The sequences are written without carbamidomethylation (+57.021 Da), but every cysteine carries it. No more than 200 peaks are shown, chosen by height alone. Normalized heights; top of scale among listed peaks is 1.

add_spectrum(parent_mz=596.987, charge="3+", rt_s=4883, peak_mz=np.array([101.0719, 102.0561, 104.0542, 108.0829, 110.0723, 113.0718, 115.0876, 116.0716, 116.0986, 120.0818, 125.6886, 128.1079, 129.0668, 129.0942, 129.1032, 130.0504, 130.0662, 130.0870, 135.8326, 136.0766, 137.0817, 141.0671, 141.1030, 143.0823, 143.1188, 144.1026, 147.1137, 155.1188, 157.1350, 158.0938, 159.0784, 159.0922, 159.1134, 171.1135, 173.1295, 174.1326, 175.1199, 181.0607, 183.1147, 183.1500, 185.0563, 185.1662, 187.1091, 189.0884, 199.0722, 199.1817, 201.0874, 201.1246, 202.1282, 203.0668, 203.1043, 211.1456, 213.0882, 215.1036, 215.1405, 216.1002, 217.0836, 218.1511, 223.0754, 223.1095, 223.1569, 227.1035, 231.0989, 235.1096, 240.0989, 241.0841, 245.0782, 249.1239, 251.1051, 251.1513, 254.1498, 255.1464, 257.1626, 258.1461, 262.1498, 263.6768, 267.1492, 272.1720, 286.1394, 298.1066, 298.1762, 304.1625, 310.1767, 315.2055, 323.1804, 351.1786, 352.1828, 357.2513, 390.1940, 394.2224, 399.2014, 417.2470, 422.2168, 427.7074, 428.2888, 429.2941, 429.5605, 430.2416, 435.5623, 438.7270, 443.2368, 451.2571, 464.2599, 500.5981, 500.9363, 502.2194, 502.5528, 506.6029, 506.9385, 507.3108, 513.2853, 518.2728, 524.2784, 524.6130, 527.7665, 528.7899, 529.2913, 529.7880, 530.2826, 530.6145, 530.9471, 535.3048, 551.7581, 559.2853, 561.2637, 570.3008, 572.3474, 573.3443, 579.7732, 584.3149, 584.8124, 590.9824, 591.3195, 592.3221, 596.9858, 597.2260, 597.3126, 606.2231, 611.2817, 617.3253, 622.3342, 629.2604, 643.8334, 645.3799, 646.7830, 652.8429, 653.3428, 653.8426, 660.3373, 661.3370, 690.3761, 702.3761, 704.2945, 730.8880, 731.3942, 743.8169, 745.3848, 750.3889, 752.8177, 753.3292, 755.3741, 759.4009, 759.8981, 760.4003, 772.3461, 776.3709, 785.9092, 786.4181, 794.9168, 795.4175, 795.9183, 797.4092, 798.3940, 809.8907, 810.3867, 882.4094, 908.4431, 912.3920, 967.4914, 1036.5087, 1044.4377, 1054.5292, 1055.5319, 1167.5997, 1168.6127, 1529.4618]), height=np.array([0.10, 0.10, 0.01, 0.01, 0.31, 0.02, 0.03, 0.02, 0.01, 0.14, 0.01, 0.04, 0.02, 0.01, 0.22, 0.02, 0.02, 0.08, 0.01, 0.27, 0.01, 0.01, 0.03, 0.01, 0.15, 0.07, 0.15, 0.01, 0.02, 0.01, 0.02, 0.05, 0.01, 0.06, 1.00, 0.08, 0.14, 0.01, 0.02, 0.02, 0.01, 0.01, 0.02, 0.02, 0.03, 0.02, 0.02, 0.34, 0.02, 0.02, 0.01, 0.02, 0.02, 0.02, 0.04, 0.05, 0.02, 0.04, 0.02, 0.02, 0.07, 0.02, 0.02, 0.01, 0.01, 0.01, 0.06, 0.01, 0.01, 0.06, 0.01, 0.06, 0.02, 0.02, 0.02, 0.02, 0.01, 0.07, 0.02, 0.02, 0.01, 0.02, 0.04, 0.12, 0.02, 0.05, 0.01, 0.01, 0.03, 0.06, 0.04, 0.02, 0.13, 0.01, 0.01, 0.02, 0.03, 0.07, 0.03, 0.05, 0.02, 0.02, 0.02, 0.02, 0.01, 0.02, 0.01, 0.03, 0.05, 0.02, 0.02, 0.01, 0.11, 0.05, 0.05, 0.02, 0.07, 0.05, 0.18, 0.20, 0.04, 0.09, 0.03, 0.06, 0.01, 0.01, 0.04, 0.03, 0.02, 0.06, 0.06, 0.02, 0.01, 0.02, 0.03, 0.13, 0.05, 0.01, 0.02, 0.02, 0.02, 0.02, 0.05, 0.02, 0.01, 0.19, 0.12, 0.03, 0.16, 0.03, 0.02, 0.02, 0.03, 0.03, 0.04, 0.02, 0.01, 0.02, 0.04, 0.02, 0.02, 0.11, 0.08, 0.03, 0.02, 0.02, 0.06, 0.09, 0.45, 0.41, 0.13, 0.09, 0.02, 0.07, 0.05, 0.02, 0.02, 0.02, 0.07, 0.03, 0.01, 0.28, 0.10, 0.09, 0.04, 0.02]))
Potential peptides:
1) TVAGGVHISGLHTESAPR	99%
PTMs: none | Molecular formula: C76H125N25O25 | Theoretical neutral mass: 1787.9278 Da | Explained intensity: 62% | From protein: Fatty acid synthase (FASN, P49327) | Order not fixed by the main ion series: T1-V2, G10-L11, S15-A16
Identified fragments: 175.12 -> y1, 272.17 -> y2, 430.24 -> y4, 559.29 -> y5, 660.34 -> y6, 399.20 -> y7^2, 967.49 -> y9, 1054.53 -> y10, 527.77 -> y10^2, 1167.60 -> y11, 584.31 -> y11^2, 652.84 -> y12^2, 702.38 -> y13^2, 730.89 -> y14^2, 506.60 -> y15^3, 794.92 -> y16^2, 530.28 -> y16^3, 201.12 -> b2, 622.33 -> b7, 759.40 -> b16^2, 158.09 -> y1-NH3, 255.15 -> y2-NH3, 390.19 -> y7-H2O^2, 1036.51 -> y10-H2O, 643.83 -> y12-H2O^2, 785.91 -> y16-H2O^2, 786.42 -> y16-NH3^2, 183.11 -> b2-H2O, 254.15 -> b3-H2O, 750.39 -> b16-H2O^2, 173.13 -> a2, 590.98 -> precursor-H2O^3, 596.99 -> precursor^3, 101.07 -> internal AG-CO, 129.07 -> internal AG, 141.07 -> internal SA-H2O, 143.12 -> internal VA-CO, 159.08 -> internal SA, 171.11 -> internal VA, 189.09 -> internal ES-CO, 199.07 -> internal ES-H2O, 203.10 -> internal TE-CO, 213.09 -> internal TE-H2O, 217.08 -> internal ES, 223.16 -> internal HI-CO, 231.10 -> internal TE, 251.15 -> internal HI, 258.15 -> internal ISG, 351.18 -> internal GGVH, 102.06 -> immonium E, 110.07 -> immonium H, 174.13 -> a2 isotope, 202.13 -> b2 isotope, 352.18 -> internal GGVH isotope, 506.94 -> y15^3 isotope, 530.61 -> y16^3 isotope, 530.95 -> y16^3 2nd isotope, 584.81 -> y11^2 isotope, 591.32 -> precursor-H2O^3 isotope, 653.34 -> y12^2 isotope, 653.84 -> y12^2 2nd isotope, 661.34 -> y6 isotope, 731.39 -> y14^2 isotope, 759.90 -> b16^2 isotope, 760.40 -> b16^2 2nd isotope, 795.42 -> y16^2 isotope, 795.92 -> y16^2 2nd isotope, 1055.53 -> y10 isotope, 1168.61 -> y11 isotope

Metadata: The sample was taken from Homo sapiens. Conditions of this sample: method: Q Exactive, LC-MS/MS. Fragmentation was carried out by HCD.